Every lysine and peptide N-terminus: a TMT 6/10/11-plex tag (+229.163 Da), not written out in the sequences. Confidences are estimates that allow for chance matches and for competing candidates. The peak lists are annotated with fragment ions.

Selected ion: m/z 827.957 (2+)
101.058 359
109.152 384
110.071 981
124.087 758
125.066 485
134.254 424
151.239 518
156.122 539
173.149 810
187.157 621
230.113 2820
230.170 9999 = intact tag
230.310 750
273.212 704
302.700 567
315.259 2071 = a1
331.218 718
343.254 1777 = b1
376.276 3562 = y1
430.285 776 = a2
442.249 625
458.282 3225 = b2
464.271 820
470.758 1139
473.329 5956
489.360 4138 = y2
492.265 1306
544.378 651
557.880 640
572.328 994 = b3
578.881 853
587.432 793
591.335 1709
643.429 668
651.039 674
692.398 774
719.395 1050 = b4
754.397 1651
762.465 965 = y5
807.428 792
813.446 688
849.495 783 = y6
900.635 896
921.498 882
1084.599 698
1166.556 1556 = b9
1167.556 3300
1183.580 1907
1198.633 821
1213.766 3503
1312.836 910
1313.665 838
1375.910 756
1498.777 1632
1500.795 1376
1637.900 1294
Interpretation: IDNFSSGTDIK, 99%
Modifications: only the fixed ones; Molecular formula: C67[13C]8H121N15[15N]2O24; Calculated mass: 1653.8979 Da; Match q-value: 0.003

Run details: Species of origin: Canis lupus familiaris. Recorded for this sample: strain: MDCK-II. For digestion, trypsin was used. Source instrument: Orbitrap Fusion Lumos.